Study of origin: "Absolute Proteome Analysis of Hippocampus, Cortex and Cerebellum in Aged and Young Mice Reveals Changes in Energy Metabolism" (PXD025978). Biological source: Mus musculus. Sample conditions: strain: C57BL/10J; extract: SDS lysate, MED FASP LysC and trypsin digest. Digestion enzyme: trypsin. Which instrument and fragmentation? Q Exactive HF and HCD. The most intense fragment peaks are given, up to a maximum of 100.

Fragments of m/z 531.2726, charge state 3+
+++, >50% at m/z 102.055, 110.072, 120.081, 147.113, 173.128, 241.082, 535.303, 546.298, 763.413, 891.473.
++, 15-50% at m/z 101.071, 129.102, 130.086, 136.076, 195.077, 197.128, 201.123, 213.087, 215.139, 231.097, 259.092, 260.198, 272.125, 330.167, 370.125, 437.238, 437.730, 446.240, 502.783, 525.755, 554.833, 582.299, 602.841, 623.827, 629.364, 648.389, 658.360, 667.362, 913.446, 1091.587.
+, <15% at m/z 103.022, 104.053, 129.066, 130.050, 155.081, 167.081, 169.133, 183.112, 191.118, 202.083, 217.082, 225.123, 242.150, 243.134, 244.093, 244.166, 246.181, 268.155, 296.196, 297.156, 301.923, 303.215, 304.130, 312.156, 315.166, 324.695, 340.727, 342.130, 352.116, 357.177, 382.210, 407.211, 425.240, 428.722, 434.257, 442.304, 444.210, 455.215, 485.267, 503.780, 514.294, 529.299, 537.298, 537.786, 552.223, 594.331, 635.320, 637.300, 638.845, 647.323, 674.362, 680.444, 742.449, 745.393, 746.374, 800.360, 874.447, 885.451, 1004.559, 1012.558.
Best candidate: EEELSLQDITMRK
Chance of being right: 99%
Modified residues: none; Elemental formula: C66H114N18O25S; Theoretical neutral mass: 1590.7923 Da; Explained intensity: 66%; Cleavages seen: 11 of 12; Source protein: Actin-binding protein WASF1 (Wasf1, Q8R5H6); Protein positions: 87-99; Species: Mus musculus; Order taken from the database: none
Interpreted peaks: 147.113 (y1) | 303.215 (y2) | 434.257 (y3) | 535.303 (y4) | 268.155 (y4++) | 648.389 (y5) | 324.695 (y5++) | 763.413 (y6) | 382.210 (y6++) | 891.473 (y7) | 446.240 (y7++) | 1004.559 (y8) | 502.783 (y8++) | 1091.587 (y9) | 546.298 (y9++) | 602.841 (y10++) | 667.362 (y11++) | 259.092 (b2) | 129.102 (y1-H2O) | 130.086 (y1-NH3) | 874.447 (y7-NH3) | 437.238 (y7-H2O++) | 437.730 (y7-NH3++) | 537.298 (y9-H2O++) | 537.786 (y9-NH3++) | 594.331 (y10-NH3++) | 658.360 (y11-H2O++) | 241.082 (b2-H2O) | 370.125 (b3-H2O) | 102.055 (a1) | 231.097 (a2) | 173.128 (LS-CO internal) | 183.112 (LS-H2O internal) | 197.128 (IT-H2O internal) | 201.123 (LS internal) | 215.139 (IT internal) | 225.123 (EL-H2O internal) | 242.150 (LQ internal) | 243.134 (EL internal) | 244.093 (QD internal) | 312.156 (ELS-H2O internal) | 330.167 (ELS internal) | 357.177 (LQD internal) | 444.210 (SLQD internal) | 101.071 (Imm-Q) | 104.053 (Imm-M)